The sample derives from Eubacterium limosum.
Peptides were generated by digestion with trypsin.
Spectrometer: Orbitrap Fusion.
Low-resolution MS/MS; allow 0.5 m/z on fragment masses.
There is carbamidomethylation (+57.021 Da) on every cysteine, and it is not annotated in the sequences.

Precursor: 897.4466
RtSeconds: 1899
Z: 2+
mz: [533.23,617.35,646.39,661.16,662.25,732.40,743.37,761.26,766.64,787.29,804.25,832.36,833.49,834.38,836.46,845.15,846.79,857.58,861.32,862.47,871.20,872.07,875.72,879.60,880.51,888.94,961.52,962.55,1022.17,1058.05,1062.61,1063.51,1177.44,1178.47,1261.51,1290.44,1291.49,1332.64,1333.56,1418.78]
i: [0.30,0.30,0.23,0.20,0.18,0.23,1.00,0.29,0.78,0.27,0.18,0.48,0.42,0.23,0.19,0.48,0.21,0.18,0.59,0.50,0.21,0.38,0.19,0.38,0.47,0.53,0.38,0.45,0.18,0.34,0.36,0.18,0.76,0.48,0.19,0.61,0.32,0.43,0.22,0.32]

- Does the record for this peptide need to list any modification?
  No reportable modification.

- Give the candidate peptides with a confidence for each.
  VYLQLDTEADLAEDAK
Probability correct: 0.99
Could also be: none close

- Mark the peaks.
  766.64 y14 2+
1177.44 y11
1290.44 y12
832.36 y8
1178.47 y11 isotope
962.55 b8
1332.64 b12
961.52 y9
1062.61 y10
1291.49 y12 isotope
1418.78 y13
533.23 y5
617.35 b5
761.26 y7
732.40 b6
646.39 y6
1333.56 b12 isotope
1261.51 b11
1063.51 y10 isotope

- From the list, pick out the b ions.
  b5, b6, b8, b11 and b12.

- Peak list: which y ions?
  y5, y6, y7, y8, y9, y10, y11, y12, y13 and y14.

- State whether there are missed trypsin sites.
  No, none.

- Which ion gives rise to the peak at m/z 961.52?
  The ion y9 accounts for m/z 961.52: the last 9 residues (EADLAEDAK), charge 1+.